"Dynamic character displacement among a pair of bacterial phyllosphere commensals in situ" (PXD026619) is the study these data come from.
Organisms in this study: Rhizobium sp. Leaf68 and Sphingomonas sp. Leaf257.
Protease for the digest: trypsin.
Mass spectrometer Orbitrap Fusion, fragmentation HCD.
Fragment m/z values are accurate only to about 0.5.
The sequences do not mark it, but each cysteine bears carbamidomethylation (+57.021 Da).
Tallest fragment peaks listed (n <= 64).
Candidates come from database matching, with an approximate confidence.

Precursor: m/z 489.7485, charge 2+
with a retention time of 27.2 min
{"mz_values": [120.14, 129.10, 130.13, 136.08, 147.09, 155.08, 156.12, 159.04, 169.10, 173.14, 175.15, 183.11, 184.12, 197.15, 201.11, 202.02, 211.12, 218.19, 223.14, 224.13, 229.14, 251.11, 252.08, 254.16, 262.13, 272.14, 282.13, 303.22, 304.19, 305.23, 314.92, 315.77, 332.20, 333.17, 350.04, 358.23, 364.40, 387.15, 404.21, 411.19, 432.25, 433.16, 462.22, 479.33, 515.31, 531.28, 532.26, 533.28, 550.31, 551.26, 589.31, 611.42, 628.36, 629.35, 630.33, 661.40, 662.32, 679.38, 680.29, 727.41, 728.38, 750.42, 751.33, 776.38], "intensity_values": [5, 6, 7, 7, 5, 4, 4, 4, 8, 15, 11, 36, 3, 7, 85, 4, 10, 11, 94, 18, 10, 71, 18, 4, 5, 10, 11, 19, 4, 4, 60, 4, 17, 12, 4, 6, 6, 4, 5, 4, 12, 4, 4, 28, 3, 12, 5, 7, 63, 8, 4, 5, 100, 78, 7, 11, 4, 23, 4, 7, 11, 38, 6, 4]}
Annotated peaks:
147.09 → y1
218.19 → y2
332.20 → y3
479.33 → y4
550.31 → y5
679.38 → y6
750.42 → y7
229.14 → b2
129.10 → y1-H2O
130.13 → y1-NH3
462.22 → y4-NH3
533.28 → y5-NH3
661.40 → y6-H2O
211.12 → b2-H2O
282.13 → b3-H2O
411.19 → b4-H2O
201.11 → a2
272.14 → a3
120.14 → immonium F
551.26 → y5 M+1
680.29 → y6 M+1
751.33 → y7 M+1
Matches:
1) EVAEAFNAK | 0.99
Mods: none | Molecular formula: C43H67N11O15 | Mass error: +0.6 ppm | Explained intensity: 35% | Cleavages seen: 7 of 8 | Protein match: Glutamyl-tRNA(Gln) amidotransferase subunit A (gatA, A0ABU5LRS6) | Residues: 25-33 | Order not fixed by the main ion series: E1-V2